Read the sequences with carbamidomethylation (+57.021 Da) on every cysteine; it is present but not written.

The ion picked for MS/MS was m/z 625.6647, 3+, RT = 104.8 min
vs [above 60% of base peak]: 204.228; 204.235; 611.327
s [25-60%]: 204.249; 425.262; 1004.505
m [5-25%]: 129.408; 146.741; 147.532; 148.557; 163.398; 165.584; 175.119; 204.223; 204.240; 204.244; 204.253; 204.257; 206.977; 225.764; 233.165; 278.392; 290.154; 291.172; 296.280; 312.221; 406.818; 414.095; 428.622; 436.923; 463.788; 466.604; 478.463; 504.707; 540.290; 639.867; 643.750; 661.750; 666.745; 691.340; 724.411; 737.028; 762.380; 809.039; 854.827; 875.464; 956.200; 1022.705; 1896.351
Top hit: (-17.03)-QILSHEALEFLADLHR
Probability: 99%
Other candidates: none in contention
Mods: cyclisation to pyroglutamate on the N-terminus
Mass error: +1.9 ppm
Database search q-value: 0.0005
Observed mass: 1873.972 Da
Fragment ions: 175.119 y1, 425.262 y3, 540.290 y4, 611.327 y5, 691.340 b6, 724.411 y6, 762.380 b7, 875.464 b8, 1004.505 b9

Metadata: Enzyme used for proteolysis: trypsin. Spectrometer: Q Exactive.